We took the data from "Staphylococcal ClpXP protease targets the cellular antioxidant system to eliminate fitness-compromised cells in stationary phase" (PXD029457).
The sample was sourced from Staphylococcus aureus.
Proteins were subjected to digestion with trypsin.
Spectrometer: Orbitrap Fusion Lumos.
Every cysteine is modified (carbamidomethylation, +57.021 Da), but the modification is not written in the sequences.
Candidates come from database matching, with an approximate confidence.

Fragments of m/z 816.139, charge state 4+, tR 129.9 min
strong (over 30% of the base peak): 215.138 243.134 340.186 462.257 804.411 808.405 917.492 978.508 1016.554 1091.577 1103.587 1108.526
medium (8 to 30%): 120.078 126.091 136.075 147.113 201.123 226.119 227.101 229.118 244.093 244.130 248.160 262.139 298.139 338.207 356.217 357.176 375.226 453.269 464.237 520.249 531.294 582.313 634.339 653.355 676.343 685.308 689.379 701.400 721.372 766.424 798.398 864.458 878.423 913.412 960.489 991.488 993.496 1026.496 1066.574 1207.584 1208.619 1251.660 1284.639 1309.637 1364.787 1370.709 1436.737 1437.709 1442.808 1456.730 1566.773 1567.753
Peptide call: EVPELTDEIANELDAEANTVDEYK(+42.01)ENLR (tentative, 40%)
Observed mass: 3260.527 Da
Fragment assignments: imm(K(ac)-NH3) = 126.091, imm(Y) = 136.075, a2 = 201.123, b2 = 229.118, internal PEL = 340.186, internal NEL = 357.176, y4 = 531.294, internal PELTDE = 685.308, y5 = 701.400, y6 = 864.458, b8 = 913.412, y7 = 993.496, b9 = 1026.496, y8 = 1108.526, y9 = 1207.584, y27 2+ = 1566.773